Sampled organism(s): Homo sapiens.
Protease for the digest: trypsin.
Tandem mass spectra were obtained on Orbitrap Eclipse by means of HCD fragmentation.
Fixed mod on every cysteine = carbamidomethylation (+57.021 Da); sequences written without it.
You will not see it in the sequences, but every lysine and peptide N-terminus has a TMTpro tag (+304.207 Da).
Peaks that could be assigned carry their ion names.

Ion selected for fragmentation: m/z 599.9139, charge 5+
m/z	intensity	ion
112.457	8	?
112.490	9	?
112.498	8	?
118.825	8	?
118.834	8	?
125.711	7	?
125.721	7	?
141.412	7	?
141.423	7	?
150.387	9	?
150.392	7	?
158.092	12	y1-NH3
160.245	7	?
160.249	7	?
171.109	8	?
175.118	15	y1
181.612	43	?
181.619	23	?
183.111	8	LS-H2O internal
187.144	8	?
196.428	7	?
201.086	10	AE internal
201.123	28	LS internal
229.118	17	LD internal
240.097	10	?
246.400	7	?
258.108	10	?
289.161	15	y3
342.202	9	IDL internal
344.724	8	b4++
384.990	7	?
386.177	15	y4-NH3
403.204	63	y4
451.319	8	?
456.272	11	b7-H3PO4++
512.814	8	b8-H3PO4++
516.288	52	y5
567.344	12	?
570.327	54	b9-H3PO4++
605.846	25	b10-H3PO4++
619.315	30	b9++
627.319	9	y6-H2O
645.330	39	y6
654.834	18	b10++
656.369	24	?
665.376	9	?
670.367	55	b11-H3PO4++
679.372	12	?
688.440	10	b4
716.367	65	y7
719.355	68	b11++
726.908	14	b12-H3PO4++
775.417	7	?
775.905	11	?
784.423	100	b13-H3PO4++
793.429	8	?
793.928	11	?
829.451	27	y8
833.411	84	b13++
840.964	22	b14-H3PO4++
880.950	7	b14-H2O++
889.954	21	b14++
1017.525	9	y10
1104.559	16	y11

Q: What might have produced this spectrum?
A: GGLRPGS(ph)LDAEIDLLSSTLAELNGGR
How sure: very strong

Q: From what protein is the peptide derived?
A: Thyroid receptor-interacting protein 6 (TRIP6, Q15654), residues 86 to 111.

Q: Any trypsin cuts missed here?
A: No.

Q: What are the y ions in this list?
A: y1, y3, y4, y5, y6, y7, y8, y10 and y11.